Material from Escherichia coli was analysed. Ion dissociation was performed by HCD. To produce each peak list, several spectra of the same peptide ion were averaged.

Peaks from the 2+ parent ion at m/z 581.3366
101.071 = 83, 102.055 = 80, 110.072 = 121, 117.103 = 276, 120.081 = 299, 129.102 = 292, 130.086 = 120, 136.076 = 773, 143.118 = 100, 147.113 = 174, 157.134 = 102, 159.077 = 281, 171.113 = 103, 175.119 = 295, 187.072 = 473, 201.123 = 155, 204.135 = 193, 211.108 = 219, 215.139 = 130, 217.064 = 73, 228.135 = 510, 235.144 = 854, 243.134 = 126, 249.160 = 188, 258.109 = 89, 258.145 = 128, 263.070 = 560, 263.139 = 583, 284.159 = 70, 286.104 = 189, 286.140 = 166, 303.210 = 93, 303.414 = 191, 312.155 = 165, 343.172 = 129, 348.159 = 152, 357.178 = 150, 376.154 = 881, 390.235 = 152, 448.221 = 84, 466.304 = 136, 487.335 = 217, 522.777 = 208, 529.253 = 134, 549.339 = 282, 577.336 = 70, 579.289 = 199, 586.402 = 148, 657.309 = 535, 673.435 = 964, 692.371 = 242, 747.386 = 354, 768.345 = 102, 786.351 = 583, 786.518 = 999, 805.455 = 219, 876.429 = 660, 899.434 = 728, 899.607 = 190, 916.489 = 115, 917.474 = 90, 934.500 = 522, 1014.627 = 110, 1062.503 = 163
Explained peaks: {"y1": 175.119, "int(SVA)": 258.145, "b2": 263.070, "y2": 303.210, "b3-CH4SO": 312.155, "a3": 348.159, "b3": 376.154, "y4": 487.335, "p-CH4SO++": 549.339, "y5": 586.402, "y6": 673.435, "y7": 786.518, "y8": 899.607, "y9": 1014.627}
Putative IDs: {"M[+15.9949]DIISVALKR": "very high"}
Formula: C50H92N14O15S
Explained intensity: 29%
Protein match: Oxygen-insensitive NAD(P)H nitroreductase (nfsB, P38489)
Residues: 1-10
Residues the ladder does not order: A7-L8